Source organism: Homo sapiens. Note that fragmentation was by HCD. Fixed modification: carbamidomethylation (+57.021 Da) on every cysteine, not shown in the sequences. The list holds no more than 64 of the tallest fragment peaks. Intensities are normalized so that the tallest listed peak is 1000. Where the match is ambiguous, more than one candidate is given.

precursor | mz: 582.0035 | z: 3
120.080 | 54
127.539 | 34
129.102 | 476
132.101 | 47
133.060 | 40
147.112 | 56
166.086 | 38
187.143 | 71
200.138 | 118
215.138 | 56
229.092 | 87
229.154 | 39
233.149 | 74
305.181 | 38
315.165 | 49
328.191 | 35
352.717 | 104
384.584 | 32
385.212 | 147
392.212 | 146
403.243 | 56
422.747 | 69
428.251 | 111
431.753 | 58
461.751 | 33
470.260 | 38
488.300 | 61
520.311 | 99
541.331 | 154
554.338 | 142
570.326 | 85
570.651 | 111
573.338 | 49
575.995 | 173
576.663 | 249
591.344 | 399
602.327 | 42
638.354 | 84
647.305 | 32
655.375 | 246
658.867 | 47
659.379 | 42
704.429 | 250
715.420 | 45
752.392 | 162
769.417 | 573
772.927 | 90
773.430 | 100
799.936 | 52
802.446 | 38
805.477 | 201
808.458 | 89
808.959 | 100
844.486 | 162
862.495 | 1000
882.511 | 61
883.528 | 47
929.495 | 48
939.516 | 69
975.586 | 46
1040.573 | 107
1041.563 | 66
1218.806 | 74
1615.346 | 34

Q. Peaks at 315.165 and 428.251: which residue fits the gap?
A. The gap comes to 113.086. The residue that fits is leucine or isoleucine (L/I), residue mass 113.084.

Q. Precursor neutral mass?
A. Neutral mass = 3 × (m/z − 1.00728) = 1742.989 Da.

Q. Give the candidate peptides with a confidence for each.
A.
* KADLINNLGTIAKSGTK (prob. 0.99)

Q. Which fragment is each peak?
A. 129.102: y1-H2O | 147.112: y1 | 187.143: int. TI-CO | 200.138: b2 | 215.138: int. TI | 229.092: int. NN | 305.181: y3 | 315.165: b3 | 328.191: b6++ | 352.717: y7++ | 385.212: b7++ | 392.212: y4 | 403.243: y8++ | 422.747: y9-H2O++ | 428.251: b4 | 431.753: y9++ | 461.751: b9-NH3++ | 470.260: b9++ | 488.300: y10++ | 520.311: y5 | 541.331: b5 | 573.338: y6-H2O | 575.995: parent-H2O+++ | 591.344: y6 | 602.327: y12++ | 638.354: b6-NH3 | 655.375: b6 | 658.867: y13++ | 704.429: y7 | 715.420: y14++ | 752.392: b7-NH3 | 769.417: b7 | 772.927: y15++ | 773.430: y15++ iso1 | 799.936: y16-NH3++ | 805.477: y8 | 808.458: y16++ | 808.959: y16++ iso1 | 844.486: y9-H2O | 862.495: y9 | 882.511: b8 | 939.516: b9 | 975.586: y10 | 1040.573: b10

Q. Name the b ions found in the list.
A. b2, b3, b4, b5, b6, b7, b8, b9 and b10.

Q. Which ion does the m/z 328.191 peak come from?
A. At m/z 328.191 the ion is b6++, which denotes the first 6 residues (KADLIN), charge 2+.